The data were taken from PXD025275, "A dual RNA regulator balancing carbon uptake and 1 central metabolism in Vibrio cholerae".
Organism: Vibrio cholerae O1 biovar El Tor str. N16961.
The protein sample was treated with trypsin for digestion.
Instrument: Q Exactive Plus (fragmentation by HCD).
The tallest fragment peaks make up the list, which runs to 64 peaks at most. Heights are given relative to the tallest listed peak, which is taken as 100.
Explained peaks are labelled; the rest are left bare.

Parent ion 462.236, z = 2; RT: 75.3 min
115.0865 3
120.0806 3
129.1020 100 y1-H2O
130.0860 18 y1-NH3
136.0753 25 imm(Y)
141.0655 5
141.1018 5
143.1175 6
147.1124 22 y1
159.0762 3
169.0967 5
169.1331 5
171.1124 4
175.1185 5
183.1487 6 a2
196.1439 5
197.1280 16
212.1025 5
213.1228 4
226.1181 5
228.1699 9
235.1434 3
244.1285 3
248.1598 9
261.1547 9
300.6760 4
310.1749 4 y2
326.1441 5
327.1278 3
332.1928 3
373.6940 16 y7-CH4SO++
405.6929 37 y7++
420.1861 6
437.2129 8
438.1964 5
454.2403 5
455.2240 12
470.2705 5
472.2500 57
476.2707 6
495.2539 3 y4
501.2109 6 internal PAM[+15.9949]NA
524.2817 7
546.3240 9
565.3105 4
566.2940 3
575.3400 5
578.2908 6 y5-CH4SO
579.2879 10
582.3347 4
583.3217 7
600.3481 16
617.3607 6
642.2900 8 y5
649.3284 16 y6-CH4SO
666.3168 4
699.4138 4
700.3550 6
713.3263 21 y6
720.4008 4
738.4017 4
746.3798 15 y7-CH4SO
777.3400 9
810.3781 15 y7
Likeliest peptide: LPAM[+15.9949]NAYK (99%)
PTMs: oxidation on M4; Molecular formula: C41H66N10O12S; Calculated mass: 922.4582 Da; Matched intensity: 49%; Bond coverage: 6 of 7; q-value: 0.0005; Precursor neutral mass: 922.457 Da; Residues whose order the peaks leave open: N5-A6